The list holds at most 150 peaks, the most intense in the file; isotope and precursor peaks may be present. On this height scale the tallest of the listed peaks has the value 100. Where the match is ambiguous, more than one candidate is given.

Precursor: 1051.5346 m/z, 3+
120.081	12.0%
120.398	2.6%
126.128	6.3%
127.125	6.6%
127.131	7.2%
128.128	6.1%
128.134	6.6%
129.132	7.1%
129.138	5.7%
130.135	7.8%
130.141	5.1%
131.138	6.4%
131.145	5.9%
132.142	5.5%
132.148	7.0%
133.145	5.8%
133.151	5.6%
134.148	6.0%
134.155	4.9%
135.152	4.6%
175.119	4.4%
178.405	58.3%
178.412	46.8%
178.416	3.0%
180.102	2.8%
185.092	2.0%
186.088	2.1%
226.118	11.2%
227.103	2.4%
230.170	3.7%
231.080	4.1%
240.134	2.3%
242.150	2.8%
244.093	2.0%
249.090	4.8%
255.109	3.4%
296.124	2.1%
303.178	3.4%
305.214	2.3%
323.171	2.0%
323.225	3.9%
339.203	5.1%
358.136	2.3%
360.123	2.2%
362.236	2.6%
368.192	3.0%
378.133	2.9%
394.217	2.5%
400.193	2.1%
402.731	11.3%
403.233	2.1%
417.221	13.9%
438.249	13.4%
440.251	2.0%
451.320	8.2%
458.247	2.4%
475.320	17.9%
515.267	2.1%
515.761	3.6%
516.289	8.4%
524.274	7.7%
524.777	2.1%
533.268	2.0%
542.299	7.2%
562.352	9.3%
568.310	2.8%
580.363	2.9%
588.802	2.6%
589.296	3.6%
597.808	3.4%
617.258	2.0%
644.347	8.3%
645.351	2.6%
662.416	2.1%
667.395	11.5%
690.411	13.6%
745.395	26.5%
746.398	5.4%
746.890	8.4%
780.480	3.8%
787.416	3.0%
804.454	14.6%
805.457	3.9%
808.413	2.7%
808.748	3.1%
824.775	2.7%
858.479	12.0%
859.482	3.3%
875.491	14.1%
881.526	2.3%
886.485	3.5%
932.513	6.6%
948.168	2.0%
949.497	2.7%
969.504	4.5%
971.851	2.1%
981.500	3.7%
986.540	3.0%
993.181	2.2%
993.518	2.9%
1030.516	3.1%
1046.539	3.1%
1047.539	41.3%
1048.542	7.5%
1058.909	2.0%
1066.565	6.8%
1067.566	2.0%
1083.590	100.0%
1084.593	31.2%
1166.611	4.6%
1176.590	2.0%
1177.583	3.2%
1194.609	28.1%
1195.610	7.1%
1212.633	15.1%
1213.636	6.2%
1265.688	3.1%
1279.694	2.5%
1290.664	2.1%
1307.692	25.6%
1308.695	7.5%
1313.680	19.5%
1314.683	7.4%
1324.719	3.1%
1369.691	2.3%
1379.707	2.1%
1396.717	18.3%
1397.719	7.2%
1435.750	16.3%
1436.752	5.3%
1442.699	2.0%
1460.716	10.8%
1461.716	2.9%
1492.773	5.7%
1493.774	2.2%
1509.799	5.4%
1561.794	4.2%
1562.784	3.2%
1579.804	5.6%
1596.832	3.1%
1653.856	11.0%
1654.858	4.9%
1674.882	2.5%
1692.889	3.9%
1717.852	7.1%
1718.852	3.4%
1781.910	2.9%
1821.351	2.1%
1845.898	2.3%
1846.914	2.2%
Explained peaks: y1 (175.119), y2 (303.178), y3 (417.221), y4 (516.289), y5 (644.347), y6 (745.395), y7 (858.479), y8 (986.540), y9 (1083.590), y9²⁺ (542.299), y10 (1212.633), y11 (1313.680), y12 (1460.716), y15 (1717.852), y16 (1845.898), b1 (362.236), b2 (475.320), b3 (562.352), b4 (690.411), b5 (804.454), b6 (875.491), b7 (932.513), b8 (1047.539), b9 (1194.609), b10 (1307.692), b11 (1435.750), b12 (1492.773), b13 (1579.804), b14 (1692.889), y3-NH3 (400.193), y8-NH3 (969.504), y9-NH3 (1066.565), y12-CH4SO (1396.717), y12-H2O (1442.699), y13-CH4SO (1509.799), y14-CH4SO (1596.832), y15-CH4SO (1653.856), y16-CH4SO (1781.910), b8-NH3 (1030.516), b9-H2O (1176.590), b9-NH3 (1177.583), b10-NH3 (1290.664), b13-H2O (1561.794), b14-H2O (1674.882), a4 (662.416), a9 (1166.611), a10 (1279.694), internal NA (186.088), internal PQ (226.118), internal EP (227.103), internal M[+15.9949]T-H2O (231.080), internal LQ (242.150), internal AGD (244.093), internal M[+15.9949]T (249.090), internal PQI (339.203), internal NAGD (358.136), internal M[+15.9949]TE-H2O (360.123), internal M[+15.9949]TE (378.133), internal PQIT (440.251), internal PQITQ (568.310), imm(F) (120.081), intact tag (305.214), tag reporter (126.128), tag reporter (127.125), tag reporter (127.131), tag reporter (128.128), tag reporter (128.134), tag reporter (129.132), tag reporter (129.138), tag reporter (130.135), tag reporter (130.141), tag reporter (131.138), tag reporter (131.145), tag reporter (132.142), tag reporter (132.148), tag reporter (133.145), tag reporter (133.151), tag reporter (134.148), tag reporter (134.155), tag reporter (135.152), y5 iso1 (645.351), y6 iso1 (746.398), b5 iso1 (805.457), y7 iso1 (859.482), b8 iso1 (1048.542), y9-NH3 iso1 (1067.566), y9 iso1 (1084.593), b9 iso1 (1195.610), y10 iso1 (1213.636), b10 iso1 (1308.695), y11 iso1 (1314.683), y12-CH4SO iso1 (1397.719), b11 iso1 (1436.752), y12 iso1 (1461.716), b12 iso1 (1493.774), y15-CH4SO iso1 (1654.858), y15 iso1 (1718.852), y16 iso1 (1846.914)
Interpretation: [+304.2071]-GISQNAGDFLQGSIM[+15.9949]TEPQITQVNQR, probability 99%
PTMs: a TMTpro tag on the N-terminus and oxidation on M15
Calculated monoisotopic mass: 3151.5893 Da
Error: -2.3 ppm
Explained intensity: 74%
Bonds covered: 25 of 25
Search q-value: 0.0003
Protein: Peroxisomal acyl-coenzyme A oxidase 1 (ACOX1, Q15067)
Position in protein: 566-591
Specificity: one end was not made by the enzyme
Stretches of unproven order: none

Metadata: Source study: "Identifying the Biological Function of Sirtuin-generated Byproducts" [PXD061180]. Organism of origin: Homo sapiens. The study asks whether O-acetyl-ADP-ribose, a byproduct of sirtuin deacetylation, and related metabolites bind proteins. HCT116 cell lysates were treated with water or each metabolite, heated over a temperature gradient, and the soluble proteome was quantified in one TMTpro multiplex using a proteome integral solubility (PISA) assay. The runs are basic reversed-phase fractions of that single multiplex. The peptides result from digestion with trypsin. Mass spectrometer: Orbitrap Fusion Lumos. Fragmentation method: HCD.